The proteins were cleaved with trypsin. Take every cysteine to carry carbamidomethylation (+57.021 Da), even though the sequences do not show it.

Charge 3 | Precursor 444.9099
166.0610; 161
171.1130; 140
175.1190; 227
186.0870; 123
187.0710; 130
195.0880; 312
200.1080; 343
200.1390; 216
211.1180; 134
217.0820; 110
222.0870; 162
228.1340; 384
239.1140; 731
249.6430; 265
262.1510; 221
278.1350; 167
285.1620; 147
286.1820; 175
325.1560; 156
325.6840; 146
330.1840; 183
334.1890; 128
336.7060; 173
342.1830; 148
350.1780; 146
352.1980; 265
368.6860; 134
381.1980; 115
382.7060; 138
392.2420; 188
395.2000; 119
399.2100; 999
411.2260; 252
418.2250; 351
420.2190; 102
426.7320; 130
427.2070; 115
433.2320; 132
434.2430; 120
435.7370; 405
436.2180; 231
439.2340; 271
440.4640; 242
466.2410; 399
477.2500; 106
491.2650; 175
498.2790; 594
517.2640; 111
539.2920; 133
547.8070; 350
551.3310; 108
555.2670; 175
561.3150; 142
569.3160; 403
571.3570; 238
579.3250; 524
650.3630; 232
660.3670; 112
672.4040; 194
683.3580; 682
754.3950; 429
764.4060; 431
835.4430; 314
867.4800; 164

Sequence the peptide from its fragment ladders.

In neutral form, the 3+ precursor at m/z 444.9099 has a mass of 1331.708 Da.

Take water plus a proton (19.018) as the start and read the y series from the C-terminus:
y1 175.1190: +156.1012 = R
y2 262.1510: +87.0320 = S
y3 399.2100: +137.0590 = H
y4 498.2790: +99.0690 = V
y5 569.3160: +71.0370 = A
y6 683.3580: +114.0420 = N
y7 754.3950: +71.0370 = A
y8 867.4800: +113.0850 = L/I
Taking the last y ion from MH+ leaves 465.24 = a gap of unknown composition

With a proton (1.007) as the starting point, the b ladder from the N-terminus reads:
b2 239.1140: +238.1067 = tentatively H + T, order unknown
b3 352.1980: +113.0840 = L/I
b4 466.2410: +114.0430 = N
b5 579.3250: +113.0840 = L/I
b6 650.3630: +71.0380 = A
b7 764.4060: +114.0430 = N
b8 835.4430: +71.0370 = A

The steps fix [gap 238.1067]LNLANAVHSR, where a mass stands for residues that they leave open. L is written for L/I.

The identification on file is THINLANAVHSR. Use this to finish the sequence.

The gap of 238.1067 is TH, calculated 238.107.
The whole peptide comes to 1331.706 Da, against 1331.708 measured.

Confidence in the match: 99%
Labelled peaks:
y1: 175.1190
y2: 262.1510
y3: 399.2100
y3^2+: 200.1080
y4: 498.2790
y4^2+: 249.6430
y5: 569.3160
y5^2+: 285.1620
y6: 683.3580
y6^2+: 342.1830
y7: 754.3950
y8: 867.4800
y8^2+: 434.2430
y9^2+: 491.2650
y10^2+: 547.8070
y11^3+: 411.2260
b2: 239.1140
b3: 352.1980
b4: 466.2410
b5: 579.3250
b6: 650.3630
b6^2+: 325.6840
b7: 764.4060
b7^2+: 382.7060
b8: 835.4430
b8^2+: 418.2250
y3-H2O: 381.1980
y10-NH3^2+: 539.2920
b3-H2O: 334.1890
b5-H2O: 561.3150
a2: 211.1180
a5: 551.3310
precursor-NH3^3+: 439.2340
internal AV: 171.1130
internal AN: 186.0870
internal IN-CO: 200.1390
internal IN: 228.1340